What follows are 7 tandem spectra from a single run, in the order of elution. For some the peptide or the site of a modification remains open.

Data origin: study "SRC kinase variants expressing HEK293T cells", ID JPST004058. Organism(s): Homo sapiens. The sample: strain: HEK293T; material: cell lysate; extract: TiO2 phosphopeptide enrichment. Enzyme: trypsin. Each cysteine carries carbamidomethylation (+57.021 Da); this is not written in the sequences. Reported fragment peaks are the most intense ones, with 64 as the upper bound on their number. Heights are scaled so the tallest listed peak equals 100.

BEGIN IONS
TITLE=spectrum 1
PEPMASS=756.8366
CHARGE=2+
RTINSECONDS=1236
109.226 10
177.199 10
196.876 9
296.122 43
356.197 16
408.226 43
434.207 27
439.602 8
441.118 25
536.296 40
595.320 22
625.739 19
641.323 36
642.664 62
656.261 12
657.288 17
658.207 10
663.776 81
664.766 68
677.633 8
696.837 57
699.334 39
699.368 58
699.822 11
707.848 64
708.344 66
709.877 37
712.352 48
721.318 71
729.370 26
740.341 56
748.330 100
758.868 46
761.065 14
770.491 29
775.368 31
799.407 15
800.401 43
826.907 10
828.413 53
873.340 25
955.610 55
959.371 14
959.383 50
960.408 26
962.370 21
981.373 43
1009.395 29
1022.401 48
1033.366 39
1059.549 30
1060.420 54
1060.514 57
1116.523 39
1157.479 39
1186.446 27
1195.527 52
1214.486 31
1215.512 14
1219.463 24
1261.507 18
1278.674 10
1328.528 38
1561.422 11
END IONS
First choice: AINGPTSASGDDIS(ph)K [fair] / AINGPTSAS(ph)GDDISK [speculative] / AINGPTS(ph)ASGDDISK [speculative]
The doubt is over which residue is modified.
Ion assignments under the best match: p-NH3^2 748.330; y14^2 721.318; y13^2 664.766; p-H3PO4^2+i 708.344; p-H3PO4^2 707.848; y10 1060.420; b8 712.352; y12-H3PO4 1116.523; y11 1157.479; y13 1328.528; b7 641.323; y12 1214.486; b4 356.197; b9 799.407; y9 959.371; y13-NH3^2 656.261

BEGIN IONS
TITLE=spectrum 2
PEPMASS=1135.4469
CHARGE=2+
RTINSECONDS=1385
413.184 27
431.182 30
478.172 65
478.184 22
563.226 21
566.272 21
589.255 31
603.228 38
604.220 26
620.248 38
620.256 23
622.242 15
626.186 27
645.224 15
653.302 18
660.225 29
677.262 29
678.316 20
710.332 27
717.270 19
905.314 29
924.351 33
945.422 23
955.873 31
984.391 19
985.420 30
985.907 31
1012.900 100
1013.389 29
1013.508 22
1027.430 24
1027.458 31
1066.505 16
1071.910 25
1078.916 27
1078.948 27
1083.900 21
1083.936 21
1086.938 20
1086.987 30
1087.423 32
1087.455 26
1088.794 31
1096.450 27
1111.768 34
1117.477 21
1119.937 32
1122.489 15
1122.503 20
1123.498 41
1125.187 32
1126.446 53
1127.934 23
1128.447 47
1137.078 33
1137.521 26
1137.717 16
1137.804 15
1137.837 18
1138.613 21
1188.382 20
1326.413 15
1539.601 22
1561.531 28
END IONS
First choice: NMGGPYGGGNY(ph)GPGGSGGSGGYGGR [fair] / NMGGPYGGGNYGPGGS(ph)GGSGGYGGR [speculative] / NMGGPY(ph)GGGNYGPGGSGGSGGYGGR [speculative]
The doubt is over which residue is modified.
Ion assignments under the best match: y23^2 1012.900; p-H2O^2 1126.446; b6-NH3 603.228; b6 620.248; y21^2 955.873; b7 677.262; y8 710.332; y6 566.272; b12-NH3 1188.382; y22^2 984.391; b8-NH3 717.270; y7 653.302; y14 1122.489

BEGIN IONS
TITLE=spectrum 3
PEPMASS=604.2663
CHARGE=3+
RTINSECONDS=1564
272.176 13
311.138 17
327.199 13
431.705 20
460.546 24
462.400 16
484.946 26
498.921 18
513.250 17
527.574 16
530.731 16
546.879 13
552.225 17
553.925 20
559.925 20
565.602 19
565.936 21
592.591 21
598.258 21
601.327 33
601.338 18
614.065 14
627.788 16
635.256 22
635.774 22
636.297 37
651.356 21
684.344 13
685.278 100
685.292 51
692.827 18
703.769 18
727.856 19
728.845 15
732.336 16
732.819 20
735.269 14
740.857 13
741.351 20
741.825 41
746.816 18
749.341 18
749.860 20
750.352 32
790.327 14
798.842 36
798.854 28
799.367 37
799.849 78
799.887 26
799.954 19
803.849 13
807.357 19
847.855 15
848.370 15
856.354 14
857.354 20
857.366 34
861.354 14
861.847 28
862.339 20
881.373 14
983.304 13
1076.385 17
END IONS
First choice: VDNLTY(ph)RTS(ph)PDTLR [fair] / VDNLTYRT(ph)S(ph)PDTLR [speculative] / VDNLTY(ph)RT(ph)SPDTLR [speculative]
The doubt is over which residue is modified.
Ion assignments under the best match: y10^2 685.278; y11^2 741.825; y12^2 798.842; y5 601.327; p-H2O^3 598.258; y12-H3PO4^2 749.860; y11-H2O^2 732.819; y11-H3PO4^2 692.827; y13^2 856.354; y12-NH3^2 790.327

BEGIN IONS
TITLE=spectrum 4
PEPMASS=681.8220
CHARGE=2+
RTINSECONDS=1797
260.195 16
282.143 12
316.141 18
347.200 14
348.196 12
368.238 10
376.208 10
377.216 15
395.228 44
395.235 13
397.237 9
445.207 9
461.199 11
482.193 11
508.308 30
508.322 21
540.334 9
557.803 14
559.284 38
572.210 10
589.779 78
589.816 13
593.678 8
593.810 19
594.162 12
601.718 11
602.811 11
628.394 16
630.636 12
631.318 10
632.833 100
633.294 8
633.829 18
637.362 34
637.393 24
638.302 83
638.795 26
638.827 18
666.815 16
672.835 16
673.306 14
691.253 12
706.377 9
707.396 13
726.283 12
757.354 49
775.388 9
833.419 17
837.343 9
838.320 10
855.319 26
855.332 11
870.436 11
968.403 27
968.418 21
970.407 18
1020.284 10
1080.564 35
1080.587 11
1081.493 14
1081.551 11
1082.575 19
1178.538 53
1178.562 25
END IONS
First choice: SPPLLES(ph)PDATR [firm]
Ion assignments: p-H3PO4^2 632.833; y11^2 638.302; y10^2 589.779; y10 1178.538; y7-H3PO4 757.354; b4 395.228; y5 559.284; y10-H3PO4 1080.564; b6 637.362; b5 508.308; y8 968.403; y7 855.319; b4-H2O 377.216; p-NH3^2 673.306; y9 1081.493; y3 347.200; y6 726.283; b3 282.143; y8-H3PO4 870.436; y4-NH3 445.207; b7-H3PO4 706.377

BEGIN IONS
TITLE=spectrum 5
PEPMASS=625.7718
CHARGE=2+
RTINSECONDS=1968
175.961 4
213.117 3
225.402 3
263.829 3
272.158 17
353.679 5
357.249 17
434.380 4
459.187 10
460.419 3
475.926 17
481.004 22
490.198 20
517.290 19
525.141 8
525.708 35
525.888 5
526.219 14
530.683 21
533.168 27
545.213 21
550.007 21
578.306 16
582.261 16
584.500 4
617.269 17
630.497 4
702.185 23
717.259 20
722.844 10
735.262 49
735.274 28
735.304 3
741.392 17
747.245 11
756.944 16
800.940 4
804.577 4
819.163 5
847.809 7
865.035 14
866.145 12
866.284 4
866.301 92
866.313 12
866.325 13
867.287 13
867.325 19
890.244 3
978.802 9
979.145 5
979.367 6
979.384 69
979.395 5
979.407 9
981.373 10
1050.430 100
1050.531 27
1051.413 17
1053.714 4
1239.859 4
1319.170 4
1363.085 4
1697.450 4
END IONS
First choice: SLALMY(ph)ESEK [firm]
Ion assignments: y8 1050.430; y6 866.301; y7 979.384; y5 735.262; y8^2 525.708; y7^2 490.198; y5-H2O 717.259; p-NH3^2 617.269; b3 272.158; y9^2 582.261

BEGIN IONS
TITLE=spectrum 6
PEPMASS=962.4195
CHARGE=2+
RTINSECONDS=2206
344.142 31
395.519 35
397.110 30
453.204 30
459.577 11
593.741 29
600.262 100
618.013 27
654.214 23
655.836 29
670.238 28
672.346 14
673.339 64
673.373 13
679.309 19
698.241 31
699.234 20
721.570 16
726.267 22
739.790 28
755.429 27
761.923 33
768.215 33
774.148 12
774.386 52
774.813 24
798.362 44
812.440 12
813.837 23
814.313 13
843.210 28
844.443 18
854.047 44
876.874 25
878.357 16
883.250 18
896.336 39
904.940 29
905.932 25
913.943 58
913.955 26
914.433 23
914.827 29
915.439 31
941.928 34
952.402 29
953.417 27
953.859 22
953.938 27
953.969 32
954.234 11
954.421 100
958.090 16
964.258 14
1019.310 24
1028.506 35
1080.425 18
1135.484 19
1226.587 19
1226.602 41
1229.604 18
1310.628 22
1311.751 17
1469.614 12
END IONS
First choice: T(ph)AESQTPTPSATSFFSGK [speculative] / TAES(ph)QTPTPSATSFFSGK [speculative] / TAESQT(ph)PTPSATSFFSGK [speculative]
The doubt is over which residue is modified.
Ion assignments under the best match: b6-H3PO4 600.262; b8-H3PO4 798.362; y12 1226.602; b8 896.336; y10 1028.506; b6 698.241; p-H2O^2 953.417; y9-NH3 914.433; y13-NH3 1310.628; b10 1080.425; y6 672.346

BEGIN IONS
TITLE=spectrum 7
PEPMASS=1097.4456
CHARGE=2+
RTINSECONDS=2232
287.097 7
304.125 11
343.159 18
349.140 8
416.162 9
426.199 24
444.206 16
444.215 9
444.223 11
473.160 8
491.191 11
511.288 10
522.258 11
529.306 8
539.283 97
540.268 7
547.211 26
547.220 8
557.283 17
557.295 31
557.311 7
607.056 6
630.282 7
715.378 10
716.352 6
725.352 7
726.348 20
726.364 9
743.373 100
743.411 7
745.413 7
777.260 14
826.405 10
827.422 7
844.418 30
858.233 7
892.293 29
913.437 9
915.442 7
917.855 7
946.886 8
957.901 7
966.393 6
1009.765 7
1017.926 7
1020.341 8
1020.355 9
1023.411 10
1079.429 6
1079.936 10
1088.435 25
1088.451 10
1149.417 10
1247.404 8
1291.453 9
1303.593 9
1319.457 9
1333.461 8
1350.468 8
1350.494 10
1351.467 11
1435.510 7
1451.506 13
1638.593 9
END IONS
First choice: DNLTLWTSDQQDDDGGEGNN [firm]
Ion assignments: b6 743.373; b5-H2O 539.283; b5 557.295; b7 844.418; y9 892.293; y6 547.211; p-H2O^2 1088.435; b4-H2O 426.199; b6-NH3 726.348; b3 343.159; b4 444.206; y8 777.260; y14 1451.506; y3 304.125; y13+i 1351.467; a6 715.378; b7-H2O 826.405; b8-H2O 913.437; y10 1020.355; y5-NH3 473.160; y13 1350.468; y13-NH3 1333.461; b6-H2O 725.352; y3-NH3 287.097; b5-NH3 540.268